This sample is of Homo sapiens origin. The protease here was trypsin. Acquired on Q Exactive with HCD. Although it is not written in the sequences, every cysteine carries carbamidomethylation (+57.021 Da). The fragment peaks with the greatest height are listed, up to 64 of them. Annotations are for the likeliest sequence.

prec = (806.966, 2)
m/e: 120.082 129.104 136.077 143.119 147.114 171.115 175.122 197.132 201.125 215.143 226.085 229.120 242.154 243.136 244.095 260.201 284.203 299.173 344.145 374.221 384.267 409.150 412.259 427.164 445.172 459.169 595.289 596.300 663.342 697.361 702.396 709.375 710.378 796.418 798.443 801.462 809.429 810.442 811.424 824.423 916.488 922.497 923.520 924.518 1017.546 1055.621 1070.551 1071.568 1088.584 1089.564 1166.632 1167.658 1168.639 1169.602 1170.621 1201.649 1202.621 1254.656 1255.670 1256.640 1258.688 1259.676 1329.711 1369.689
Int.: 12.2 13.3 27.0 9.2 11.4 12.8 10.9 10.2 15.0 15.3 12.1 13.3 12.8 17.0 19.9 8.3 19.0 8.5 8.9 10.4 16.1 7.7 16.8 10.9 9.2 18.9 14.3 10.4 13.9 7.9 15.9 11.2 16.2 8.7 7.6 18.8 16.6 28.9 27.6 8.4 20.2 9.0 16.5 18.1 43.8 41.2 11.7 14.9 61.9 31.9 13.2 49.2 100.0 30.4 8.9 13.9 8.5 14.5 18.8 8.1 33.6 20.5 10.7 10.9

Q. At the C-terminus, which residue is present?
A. Arginine (R).

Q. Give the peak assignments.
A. 175.122 y(1), 374.221 y(3), 702.396 y(6), 801.462 y(7), 916.488 y(8), 1017.546 y(9), 1088.584 y(10), 1201.649 y(11), 1258.688 y(12), 1329.711 y(13), 171.115 b(2), 284.203 b(3), 412.259 b(5), 1070.551 y(10)-H2O, 1071.568 y(10)-NH3, 143.119 a(2), 384.267 a(5), 798.443 precursor-NH3 2+, 242.154 int GLA, 299.173 int VAQ

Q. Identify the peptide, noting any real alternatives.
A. IGLAGLATDVQTVAQR [99%]

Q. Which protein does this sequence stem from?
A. Proteasome subunit beta type-3 (PSMB3, P49720), residues 51 to 66.